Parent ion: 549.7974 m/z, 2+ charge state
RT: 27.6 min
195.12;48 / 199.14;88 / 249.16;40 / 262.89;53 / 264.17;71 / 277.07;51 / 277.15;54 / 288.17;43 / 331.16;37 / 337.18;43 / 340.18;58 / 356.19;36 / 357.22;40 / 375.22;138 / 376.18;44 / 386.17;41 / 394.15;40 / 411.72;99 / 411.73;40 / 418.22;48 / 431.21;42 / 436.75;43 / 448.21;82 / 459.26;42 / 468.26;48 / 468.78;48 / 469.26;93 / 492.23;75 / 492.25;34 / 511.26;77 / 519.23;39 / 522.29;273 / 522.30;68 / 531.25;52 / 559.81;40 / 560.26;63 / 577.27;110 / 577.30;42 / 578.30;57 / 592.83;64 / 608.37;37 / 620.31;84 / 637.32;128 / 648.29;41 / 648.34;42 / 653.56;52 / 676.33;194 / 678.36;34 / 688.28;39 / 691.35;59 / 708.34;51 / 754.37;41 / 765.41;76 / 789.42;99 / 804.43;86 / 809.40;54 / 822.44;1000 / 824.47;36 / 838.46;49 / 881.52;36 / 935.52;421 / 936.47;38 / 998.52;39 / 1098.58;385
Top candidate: YLGKDFEVK, high, 99%
Precursor mass error: +4.1 ppm
Intensity explained: 50%
Cleavages seen: 6 of 8
Taxon: Chryseobacterium nematophagum
Stretches of unproven order: E7-K9
Peak identities: a2 249.16, b2 277.15, y3 375.22, y7^2+ 411.72, y8-H2O^2+ 459.26, y8^2+ 468.26, y4 522.29, b5 577.30, y5 637.32, y6 765.41, y7-H2O 804.43, y7 822.44, y8 935.52, precursor 1098.58

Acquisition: The specimen is from Chryseobacterium nematophagum. The sample: material: culture supernatant (secreted proteins); time: overnight culture; extract: TCA precipitation. enzyme=trypsin. Measurements were performed with timsTOF HT as the instrument.